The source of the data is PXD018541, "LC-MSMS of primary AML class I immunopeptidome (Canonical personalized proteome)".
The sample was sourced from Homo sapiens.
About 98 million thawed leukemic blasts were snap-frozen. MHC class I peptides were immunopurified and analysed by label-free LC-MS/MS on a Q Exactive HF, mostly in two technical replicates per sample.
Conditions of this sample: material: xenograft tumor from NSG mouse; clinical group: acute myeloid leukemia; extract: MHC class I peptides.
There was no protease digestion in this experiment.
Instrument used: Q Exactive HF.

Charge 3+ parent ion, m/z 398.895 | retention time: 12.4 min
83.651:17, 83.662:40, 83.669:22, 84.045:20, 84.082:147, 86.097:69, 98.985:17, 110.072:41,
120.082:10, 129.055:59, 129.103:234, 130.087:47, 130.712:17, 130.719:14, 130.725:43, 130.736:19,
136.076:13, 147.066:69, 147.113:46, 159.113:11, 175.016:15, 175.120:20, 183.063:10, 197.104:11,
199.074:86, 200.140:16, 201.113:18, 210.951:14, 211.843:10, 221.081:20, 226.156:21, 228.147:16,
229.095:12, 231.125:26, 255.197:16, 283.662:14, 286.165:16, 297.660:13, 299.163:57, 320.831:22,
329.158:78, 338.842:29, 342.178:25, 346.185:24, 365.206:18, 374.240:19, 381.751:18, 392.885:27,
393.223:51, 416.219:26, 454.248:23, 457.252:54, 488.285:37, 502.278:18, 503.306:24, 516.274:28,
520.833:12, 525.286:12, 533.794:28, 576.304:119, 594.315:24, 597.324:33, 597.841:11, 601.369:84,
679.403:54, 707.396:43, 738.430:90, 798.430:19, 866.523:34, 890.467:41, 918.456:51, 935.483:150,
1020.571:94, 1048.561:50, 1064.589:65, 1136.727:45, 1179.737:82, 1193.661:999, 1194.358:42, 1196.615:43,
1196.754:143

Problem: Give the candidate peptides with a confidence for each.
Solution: GRDKHINNLK
Confidence: 0.99

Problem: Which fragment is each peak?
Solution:
- imm(K-17), 84.082
- imm(L/I), 86.097
- imm(H), 110.072
- y1-18, 129.103
- y1-17, 130.087
- y1, 147.113
- b2-17, 197.104
- b5(2+), 297.660
- b3, 329.158
- internal INN, 342.178
- y3, 374.240
- prec-17(3+), 393.223
- b4, 457.252
- y4, 488.285
- b9-17(2+), 516.274
- b5-18, 576.304
- b5, 594.315
- prec(2+), 597.841
- y5, 601.369
- a6, 679.403
- b6, 707.396
- y6, 738.430
- y7, 866.523
- b8-17, 918.456
- b8, 935.483
- a9, 1020.571
- b9, 1048.561

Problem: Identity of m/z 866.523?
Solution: Peak m/z 866.523 -> y7: the last 7 residues (KHINNLK), charge 1+.